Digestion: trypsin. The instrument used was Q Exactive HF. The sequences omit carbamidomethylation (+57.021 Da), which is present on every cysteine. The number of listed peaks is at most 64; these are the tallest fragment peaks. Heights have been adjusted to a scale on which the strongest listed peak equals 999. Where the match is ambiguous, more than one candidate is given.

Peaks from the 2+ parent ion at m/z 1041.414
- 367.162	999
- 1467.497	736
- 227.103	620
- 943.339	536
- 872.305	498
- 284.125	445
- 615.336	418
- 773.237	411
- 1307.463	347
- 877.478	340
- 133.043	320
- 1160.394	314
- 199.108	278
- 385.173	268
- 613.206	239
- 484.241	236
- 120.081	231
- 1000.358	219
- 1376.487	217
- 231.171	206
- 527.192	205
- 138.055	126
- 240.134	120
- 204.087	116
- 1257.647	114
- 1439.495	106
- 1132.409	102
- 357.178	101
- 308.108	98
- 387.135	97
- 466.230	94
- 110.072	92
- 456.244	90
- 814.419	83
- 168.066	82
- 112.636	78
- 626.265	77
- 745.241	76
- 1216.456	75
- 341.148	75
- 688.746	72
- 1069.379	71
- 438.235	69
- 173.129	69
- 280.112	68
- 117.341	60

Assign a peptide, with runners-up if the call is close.
ACEDHCVAGCFCPEGTVL, near certain, 99%

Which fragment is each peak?
b12 at 1467.497, internal PE at 227.103, b8 at 943.339, b7 at 872.305, internal PEG at 284.125, y6 at 615.336, b6 at 773.237, b11 at 1307.463, Imm-C(cam) at 133.043, b10 at 1160.394, internal PE-CO at 199.108, internal PEGT at 385.173, b5 at 613.206, internal PEGTV at 484.241, Imm-F at 120.081, b9 at 1000.358, y2 at 231.171, a12 at 1439.495, internal CF at 308.108, internal CPE at 387.135, Imm-H at 110.072, a6 at 745.241, internal CF-CO at 280.112